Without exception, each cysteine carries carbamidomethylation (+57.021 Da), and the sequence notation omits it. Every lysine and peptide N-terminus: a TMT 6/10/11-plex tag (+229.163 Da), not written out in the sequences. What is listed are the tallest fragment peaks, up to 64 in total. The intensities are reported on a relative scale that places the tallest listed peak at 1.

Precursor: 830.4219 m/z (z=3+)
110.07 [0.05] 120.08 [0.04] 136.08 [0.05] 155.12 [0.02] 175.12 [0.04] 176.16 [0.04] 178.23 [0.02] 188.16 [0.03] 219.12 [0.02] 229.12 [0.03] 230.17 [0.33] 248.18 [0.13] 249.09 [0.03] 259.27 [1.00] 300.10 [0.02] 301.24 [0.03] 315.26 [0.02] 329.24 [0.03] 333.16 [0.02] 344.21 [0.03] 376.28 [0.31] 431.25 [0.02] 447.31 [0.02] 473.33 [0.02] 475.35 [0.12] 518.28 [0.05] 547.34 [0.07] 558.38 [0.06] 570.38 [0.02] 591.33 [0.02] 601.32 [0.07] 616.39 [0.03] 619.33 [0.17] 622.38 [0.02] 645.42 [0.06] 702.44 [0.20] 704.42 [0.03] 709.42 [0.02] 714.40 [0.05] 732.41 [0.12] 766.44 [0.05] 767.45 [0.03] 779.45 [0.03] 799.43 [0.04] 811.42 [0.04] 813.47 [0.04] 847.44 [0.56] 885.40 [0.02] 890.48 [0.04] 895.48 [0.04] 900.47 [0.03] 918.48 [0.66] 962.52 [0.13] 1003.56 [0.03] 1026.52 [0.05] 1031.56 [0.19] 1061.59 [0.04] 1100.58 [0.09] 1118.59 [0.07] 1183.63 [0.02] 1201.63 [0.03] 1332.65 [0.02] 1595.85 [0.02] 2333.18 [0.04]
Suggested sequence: NSSTIDALSTMVM(+15.99)EGSMIK (weak, 50%); else NSSTIDALSTMVMEGSM(+15.99)IK (very weak, 30%); else NSSTIDALSTM(+15.99)VMEGSMIK (very weak, 5%)
The peaks do not settle the modification site.
Source protein: Glyceraldehyde-3-phosphate dehydrogenase (gap, A0AAQ3EYH4) | Protein's organism: Bacillus subtilis | Precursor neutral mass: 2488.244 Da
Assigned peaks (top candidate):
ion	m/z
internal-ID	229.12
cleaved tag	230.17
b1	344.21
y1	376.28
b2	431.25
b3	518.28
a4	591.33
b4-H2O	601.32
b4	619.33
a5	704.42
b5-H2O	714.40
b5	732.41
b6	847.44
a7	890.48
b7-H2O	900.47
b7	918.48
a8	1003.56
b8	1031.56
b9-H2O	1100.58
b9	1118.59
b10-H2O	1201.63

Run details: The specimen is from Bacillus subtilis PY79. Recorded for this sample: strain: PY79; material: mature spores; extract: high pH reversed-phase peptide fraction; fraction: 4. Protein digestion was performed with trypsin. Note that the instrument was Orbitrap Fusion.